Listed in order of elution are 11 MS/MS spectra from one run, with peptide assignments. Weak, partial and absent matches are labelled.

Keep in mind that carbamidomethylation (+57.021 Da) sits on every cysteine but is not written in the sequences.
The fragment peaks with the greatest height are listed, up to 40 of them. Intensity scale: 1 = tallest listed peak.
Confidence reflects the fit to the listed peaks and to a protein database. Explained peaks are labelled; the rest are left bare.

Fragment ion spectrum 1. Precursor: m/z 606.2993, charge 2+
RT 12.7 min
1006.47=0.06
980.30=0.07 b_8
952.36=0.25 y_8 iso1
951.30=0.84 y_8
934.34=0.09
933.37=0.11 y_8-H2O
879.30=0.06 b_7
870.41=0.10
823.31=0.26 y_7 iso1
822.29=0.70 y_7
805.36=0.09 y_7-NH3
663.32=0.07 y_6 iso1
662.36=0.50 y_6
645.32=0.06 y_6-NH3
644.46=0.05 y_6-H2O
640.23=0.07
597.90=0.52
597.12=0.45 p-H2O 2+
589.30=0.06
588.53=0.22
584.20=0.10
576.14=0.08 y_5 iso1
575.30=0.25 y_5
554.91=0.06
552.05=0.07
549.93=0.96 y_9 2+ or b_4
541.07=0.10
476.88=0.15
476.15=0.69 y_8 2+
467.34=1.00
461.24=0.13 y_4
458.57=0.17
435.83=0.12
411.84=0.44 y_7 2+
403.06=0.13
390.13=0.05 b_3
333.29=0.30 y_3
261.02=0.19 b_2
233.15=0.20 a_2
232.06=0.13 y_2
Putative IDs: {"LFECSNKTGR": "99%"}
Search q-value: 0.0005

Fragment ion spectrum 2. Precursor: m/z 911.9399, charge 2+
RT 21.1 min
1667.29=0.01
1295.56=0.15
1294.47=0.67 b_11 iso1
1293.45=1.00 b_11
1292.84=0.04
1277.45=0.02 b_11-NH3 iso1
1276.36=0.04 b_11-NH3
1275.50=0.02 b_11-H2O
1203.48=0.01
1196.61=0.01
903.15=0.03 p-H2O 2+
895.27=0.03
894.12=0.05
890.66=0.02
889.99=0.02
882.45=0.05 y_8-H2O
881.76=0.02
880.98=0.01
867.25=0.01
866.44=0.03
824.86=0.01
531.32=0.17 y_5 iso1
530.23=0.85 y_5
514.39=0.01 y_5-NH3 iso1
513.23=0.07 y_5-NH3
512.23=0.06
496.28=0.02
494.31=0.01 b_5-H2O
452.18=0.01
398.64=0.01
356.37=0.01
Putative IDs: {"(pyro)-QSTIVCHNRVDPNGSR": "60%", "something unlisted": "40%"}

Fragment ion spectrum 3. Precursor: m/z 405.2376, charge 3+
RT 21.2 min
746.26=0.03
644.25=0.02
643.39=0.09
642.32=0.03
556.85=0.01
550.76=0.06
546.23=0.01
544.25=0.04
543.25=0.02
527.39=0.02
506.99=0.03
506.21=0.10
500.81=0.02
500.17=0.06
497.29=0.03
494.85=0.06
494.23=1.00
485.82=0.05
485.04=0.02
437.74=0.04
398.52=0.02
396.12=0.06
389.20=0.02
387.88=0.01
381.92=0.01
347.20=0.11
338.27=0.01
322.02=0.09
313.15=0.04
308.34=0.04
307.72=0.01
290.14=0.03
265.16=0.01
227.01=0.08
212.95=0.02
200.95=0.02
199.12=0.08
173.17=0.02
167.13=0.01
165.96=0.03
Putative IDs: no reliable match

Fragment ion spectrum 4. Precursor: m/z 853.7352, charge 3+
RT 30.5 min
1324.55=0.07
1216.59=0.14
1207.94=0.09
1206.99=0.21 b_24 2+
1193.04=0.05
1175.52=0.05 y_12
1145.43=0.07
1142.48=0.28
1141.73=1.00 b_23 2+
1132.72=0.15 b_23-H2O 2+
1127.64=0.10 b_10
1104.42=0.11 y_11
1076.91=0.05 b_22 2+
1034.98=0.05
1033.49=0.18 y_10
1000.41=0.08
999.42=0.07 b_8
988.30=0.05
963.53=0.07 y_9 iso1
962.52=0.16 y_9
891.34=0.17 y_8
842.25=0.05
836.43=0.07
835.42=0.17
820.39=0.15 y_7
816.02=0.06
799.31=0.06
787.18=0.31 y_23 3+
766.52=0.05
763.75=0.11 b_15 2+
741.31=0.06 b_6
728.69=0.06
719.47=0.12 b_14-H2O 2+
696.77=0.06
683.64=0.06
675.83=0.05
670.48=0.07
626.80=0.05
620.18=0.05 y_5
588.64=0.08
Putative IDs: {"AEQQQREEAGGEAAAAAAAERGEMK": "99%"}
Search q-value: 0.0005

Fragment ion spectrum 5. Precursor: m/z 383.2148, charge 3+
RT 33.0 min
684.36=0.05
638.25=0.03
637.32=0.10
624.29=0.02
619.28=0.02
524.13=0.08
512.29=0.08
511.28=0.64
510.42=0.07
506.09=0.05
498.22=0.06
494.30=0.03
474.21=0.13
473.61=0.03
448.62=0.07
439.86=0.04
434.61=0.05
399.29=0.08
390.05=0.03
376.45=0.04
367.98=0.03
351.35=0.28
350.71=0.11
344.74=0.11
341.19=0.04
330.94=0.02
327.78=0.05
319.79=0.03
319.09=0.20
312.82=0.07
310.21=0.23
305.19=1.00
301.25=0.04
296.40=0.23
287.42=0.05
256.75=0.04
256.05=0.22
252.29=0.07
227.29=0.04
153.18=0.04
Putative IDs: not identified

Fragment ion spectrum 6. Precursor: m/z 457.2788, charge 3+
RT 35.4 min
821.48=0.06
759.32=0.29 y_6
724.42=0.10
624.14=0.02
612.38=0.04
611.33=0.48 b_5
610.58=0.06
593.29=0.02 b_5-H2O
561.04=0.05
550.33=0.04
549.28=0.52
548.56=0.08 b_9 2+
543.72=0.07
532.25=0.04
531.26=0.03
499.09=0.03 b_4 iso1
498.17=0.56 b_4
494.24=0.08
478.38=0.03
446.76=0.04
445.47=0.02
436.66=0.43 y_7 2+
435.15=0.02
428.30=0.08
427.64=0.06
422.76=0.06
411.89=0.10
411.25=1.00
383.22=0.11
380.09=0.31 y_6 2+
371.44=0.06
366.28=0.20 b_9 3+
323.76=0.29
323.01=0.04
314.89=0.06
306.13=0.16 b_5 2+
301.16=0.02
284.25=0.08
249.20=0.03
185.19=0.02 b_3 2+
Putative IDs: {"(ac)-KVVELNEKLQK": "55%", "K(ac)VVELNEKLQK": "10%", "something unlisted": "35%"}

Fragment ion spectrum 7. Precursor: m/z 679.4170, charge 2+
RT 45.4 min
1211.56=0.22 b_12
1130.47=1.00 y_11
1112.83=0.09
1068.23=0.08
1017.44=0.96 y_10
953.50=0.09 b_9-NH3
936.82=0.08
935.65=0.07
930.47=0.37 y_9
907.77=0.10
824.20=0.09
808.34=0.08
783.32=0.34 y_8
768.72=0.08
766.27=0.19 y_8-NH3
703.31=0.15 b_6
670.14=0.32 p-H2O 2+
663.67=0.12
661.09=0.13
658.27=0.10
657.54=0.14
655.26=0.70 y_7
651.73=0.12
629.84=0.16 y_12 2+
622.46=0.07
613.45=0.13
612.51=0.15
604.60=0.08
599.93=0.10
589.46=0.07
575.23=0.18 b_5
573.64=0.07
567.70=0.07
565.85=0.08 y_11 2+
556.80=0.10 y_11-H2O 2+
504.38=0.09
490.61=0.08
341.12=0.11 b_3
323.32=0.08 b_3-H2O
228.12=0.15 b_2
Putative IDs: {"VKISFQPAVAGIK": "99%"}
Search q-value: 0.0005

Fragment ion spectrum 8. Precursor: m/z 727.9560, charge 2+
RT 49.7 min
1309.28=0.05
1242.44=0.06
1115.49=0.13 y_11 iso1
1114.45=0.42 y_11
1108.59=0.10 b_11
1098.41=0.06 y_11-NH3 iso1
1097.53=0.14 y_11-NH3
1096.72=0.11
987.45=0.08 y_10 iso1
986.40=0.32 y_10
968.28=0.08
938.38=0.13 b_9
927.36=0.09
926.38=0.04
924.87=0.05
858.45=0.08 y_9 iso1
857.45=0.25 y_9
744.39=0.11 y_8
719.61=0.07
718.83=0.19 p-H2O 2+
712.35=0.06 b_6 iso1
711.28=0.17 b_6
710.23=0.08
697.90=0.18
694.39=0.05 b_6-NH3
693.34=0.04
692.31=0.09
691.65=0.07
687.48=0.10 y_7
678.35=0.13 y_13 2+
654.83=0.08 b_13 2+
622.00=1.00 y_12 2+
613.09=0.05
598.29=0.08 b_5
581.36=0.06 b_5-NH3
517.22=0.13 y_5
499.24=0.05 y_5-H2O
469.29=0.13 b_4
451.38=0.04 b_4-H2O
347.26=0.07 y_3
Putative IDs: {"VLKQELGGLGISIK": "99%"}
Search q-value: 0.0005

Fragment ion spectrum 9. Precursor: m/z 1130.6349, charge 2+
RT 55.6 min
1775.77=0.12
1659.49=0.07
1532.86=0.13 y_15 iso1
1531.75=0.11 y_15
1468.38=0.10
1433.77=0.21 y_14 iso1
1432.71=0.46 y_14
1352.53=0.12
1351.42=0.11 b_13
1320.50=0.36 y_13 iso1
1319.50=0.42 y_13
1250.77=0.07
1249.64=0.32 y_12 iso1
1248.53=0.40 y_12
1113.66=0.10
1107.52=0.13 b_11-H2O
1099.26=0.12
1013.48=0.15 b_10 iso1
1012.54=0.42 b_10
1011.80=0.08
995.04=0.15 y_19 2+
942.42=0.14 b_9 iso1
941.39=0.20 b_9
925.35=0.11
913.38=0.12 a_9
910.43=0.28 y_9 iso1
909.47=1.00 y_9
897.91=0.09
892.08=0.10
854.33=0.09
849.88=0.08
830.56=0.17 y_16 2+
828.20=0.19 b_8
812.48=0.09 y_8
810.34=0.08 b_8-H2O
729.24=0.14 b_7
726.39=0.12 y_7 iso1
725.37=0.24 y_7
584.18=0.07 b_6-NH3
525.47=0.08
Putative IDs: {"LSAEAEKVLALPEPSPAAPTLR": "90%"}
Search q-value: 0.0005

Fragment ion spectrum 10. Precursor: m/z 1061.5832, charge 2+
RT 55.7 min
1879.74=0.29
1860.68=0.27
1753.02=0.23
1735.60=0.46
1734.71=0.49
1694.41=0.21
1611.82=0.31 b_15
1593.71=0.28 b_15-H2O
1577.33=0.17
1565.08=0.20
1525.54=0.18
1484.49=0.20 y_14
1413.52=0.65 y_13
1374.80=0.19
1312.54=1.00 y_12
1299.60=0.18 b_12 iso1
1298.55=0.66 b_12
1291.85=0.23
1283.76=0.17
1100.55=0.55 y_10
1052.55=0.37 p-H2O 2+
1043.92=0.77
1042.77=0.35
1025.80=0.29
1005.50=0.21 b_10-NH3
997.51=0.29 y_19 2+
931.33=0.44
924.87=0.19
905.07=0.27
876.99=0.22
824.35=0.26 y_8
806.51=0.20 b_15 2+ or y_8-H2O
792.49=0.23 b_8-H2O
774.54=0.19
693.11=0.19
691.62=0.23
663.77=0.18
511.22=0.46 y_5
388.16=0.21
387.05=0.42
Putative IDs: {"EKIGPIATPDYIQNAPGLPK": "90%"}
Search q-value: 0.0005

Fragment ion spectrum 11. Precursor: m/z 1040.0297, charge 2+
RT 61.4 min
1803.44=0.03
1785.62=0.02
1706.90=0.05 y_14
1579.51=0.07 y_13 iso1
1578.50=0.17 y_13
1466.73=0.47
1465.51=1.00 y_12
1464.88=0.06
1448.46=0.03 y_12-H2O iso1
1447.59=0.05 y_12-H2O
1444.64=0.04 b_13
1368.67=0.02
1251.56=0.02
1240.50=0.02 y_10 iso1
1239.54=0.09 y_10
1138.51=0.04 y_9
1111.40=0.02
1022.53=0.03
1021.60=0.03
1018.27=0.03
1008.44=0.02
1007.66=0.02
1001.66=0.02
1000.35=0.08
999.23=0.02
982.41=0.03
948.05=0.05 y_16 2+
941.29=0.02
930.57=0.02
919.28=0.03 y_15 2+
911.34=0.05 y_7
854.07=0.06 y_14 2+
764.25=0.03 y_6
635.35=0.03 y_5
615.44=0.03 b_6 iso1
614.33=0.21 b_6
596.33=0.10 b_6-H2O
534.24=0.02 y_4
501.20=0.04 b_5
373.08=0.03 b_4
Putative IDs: {"ALGMKLPETNLFETEETR": "99%"}
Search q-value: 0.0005

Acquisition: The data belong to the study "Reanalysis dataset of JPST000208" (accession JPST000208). The material is from Homo sapiens. Experimental condition: material: cultured cells; health: colorectal cancer; mixed cell lines: SW480 (non-metastatic) and SW620 (metastatic). Proteins were proteolysed with trypsin. Recorded on LTQ Orbitrap Velos. Fragment tolerance: 0.5 m/z.